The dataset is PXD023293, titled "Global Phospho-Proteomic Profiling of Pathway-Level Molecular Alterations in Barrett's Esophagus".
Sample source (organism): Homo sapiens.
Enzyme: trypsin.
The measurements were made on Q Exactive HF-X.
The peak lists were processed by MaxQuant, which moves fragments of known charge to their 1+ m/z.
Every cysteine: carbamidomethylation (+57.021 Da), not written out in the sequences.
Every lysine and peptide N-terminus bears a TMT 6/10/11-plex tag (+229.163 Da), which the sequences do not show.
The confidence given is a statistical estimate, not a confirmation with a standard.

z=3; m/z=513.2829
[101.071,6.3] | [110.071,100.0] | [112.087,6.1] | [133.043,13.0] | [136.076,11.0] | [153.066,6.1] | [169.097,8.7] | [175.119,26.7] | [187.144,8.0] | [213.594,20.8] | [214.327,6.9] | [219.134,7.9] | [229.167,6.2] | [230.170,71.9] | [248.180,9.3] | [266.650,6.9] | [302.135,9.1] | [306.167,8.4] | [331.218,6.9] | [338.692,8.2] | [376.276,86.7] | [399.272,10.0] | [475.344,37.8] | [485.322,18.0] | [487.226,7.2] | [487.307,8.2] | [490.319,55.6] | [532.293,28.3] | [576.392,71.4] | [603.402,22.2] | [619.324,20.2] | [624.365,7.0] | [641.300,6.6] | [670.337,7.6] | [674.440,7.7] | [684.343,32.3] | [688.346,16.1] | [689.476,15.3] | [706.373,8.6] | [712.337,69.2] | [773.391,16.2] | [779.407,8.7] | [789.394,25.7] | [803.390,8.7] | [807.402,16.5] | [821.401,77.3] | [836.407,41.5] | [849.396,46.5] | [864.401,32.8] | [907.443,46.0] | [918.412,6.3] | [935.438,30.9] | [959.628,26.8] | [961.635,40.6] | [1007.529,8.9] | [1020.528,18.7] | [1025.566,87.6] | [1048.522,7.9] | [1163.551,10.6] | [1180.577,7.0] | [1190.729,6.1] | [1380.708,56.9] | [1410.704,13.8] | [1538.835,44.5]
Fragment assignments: 112.087 [Imm-R-NH3], 133.043 [Imm-C(cam)], 230.170 [intact tag], 376.276 [y1], 490.319 [y2], 603.402 [y3], 674.440 [y4], 836.407 [a5], 864.401 [b5], 907.443 [a6], 918.412 [b6-NH3], 935.438 [b6], 1020.528 [a7], 1048.522 [b7]
Possible identities: {"RGTCCAINK": "98%"}
Cleavages seen: 4 of 8
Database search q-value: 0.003
Source protein: Protein FAM98C (FAM98C, Q17RN3)
Residues: 298-306
Species: Homo sapiens
Order taken from the database: R1-C5